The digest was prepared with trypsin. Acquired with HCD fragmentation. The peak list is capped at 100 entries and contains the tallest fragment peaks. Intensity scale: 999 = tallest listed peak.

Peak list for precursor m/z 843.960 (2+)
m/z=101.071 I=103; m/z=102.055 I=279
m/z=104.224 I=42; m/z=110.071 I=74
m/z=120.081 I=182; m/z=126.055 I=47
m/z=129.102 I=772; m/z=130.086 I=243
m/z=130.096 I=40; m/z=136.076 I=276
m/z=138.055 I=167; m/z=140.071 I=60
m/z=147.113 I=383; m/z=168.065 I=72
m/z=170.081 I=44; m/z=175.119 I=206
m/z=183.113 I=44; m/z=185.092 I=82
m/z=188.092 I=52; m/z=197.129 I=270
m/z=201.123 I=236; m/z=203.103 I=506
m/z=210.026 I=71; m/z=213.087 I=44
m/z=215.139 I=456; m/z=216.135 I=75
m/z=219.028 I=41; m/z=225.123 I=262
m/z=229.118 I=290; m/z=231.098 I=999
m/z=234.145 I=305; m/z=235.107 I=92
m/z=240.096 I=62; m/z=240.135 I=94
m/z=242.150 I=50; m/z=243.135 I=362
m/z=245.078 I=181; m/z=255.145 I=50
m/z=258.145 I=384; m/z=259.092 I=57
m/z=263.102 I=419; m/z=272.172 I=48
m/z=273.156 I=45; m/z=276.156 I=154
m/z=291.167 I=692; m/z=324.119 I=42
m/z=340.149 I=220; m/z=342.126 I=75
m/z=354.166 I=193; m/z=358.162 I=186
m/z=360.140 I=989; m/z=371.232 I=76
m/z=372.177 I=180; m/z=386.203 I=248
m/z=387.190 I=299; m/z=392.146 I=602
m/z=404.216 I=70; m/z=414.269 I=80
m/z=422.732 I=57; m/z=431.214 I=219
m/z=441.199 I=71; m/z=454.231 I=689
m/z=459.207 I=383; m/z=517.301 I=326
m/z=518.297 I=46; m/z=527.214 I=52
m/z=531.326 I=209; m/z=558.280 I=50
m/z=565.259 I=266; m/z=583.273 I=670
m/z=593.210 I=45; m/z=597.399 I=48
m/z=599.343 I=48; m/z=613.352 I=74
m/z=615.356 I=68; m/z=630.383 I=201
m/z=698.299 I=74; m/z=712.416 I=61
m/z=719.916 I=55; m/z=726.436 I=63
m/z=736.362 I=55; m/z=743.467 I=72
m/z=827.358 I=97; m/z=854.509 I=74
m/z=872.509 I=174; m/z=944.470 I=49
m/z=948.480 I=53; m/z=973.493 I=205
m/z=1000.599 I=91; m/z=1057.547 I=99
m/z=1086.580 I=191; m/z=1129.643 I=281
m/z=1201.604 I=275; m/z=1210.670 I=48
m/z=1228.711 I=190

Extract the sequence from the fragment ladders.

The precursor sits at m/z 843.960 with charge 2+, so the neutral mass is 1685.905 Da.

The y ladder begins at 19.018 (water plus a proton) and is read from the C-terminus:
y1 147.113: +128.095 = K
y2 276.156: +129.043 = E
y3 404.216: +128.060 = Q
y4 517.301: +113.085 = L/I
y5 630.383: +113.082 = L/I
y6 743.467: +113.084 = L/I
y7 872.509: +129.042 = E
y8 1000.599: +128.090 = K
y9 1129.643: +129.044 = E
y10 1228.711: +99.068 = V
Gap between the last y ion and the whole peptide (MH+): 458.20 = an unassigned stretch

b-ion ladder, read starting at the N-terminus, from a single proton (1.007):
b2 231.098: +230.091 = perhaps E + T, or M + V (order unknown)
b3 360.140: +129.042 = E
b4 459.207: +99.067 = V
b5 558.280: +99.073 = V
b? 944.470: +386.190 = an unassigned stretch
b? 1057.547: +113.077 = L/I

Sequence with mass gaps: [230.091]EVVEKELLLQEK. L is written for L/I.

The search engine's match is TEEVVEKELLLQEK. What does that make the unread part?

230.091: TE, 230.090 by calculation
Its calculated mass is 1685.909 Da, and the precursor gives 1685.905.

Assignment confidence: almost certain, 99%
Matched peaks: imm(Q) = 101.071, imm(E) = 102.055, y1-H2O = 129.102, y1-NH3 = 130.086, y1 = 147.113, a2 = 203.103, b2-H2O = 213.087, b2 = 231.098, y2-H2O = 258.145, y2 = 276.156, EEV-H2O internal = 340.149, b3-H2O = 342.126, EEV internal = 358.162, b3 = 360.140, KEL internal = 371.232, y3-H2O = 386.203, y3-NH3 = 387.190, y3 = 404.216, a4 = 431.214, b4-H2O = 441.199, b4 = 459.207, y4 = 517.301, b5 = 558.280, y5-NH3 = 613.352, y5 = 630.383, y12-H2O++ = 719.916, y6-NH3 = 726.436, y6 = 743.467, y7-H2O = 854.509, y7 = 872.509, b8 = 944.470, y8 = 1000.599, b9 = 1057.547, y9 = 1129.643, y10 = 1228.711